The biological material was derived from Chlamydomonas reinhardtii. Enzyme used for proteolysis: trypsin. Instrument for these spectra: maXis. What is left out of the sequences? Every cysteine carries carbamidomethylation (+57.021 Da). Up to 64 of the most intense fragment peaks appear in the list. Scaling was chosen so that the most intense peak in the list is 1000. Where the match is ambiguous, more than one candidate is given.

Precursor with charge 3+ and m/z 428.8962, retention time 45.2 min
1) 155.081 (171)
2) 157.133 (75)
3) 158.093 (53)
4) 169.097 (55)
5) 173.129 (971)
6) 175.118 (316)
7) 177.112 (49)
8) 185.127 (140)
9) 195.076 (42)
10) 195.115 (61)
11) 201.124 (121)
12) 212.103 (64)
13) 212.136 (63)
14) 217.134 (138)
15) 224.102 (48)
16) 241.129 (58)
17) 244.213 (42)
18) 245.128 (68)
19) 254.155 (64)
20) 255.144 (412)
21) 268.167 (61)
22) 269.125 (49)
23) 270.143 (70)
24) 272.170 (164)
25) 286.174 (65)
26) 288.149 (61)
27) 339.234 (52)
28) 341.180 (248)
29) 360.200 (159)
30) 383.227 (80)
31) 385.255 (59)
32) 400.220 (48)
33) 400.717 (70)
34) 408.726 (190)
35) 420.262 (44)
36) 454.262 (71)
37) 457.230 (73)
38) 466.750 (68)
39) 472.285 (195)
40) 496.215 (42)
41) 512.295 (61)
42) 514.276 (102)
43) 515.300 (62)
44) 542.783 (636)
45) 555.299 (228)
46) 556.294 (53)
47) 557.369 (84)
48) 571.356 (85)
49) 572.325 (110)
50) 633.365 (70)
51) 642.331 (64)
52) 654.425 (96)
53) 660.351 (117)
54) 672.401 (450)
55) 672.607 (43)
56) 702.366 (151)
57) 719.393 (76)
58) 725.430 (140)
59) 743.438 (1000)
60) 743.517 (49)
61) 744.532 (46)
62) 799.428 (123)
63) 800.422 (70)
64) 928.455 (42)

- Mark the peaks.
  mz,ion
175.118,y1
515.300,y4
572.325,y5
719.393,y6
360.200,y6++
408.726,y7++
514.276,y9++
542.783,y10++
201.124,b2
158.093,y1-NH3
555.299,y5-NH3
702.366,y6-NH3
799.428,y7-NH3
457.230,y8-NH3++
173.129,a2
268.167,int(LGP)
269.125,int(GPN)
642.331,int(PFGPSR)

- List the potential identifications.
  SLGPNPFGPSRR (confidence 0.99)

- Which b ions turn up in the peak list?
  b2.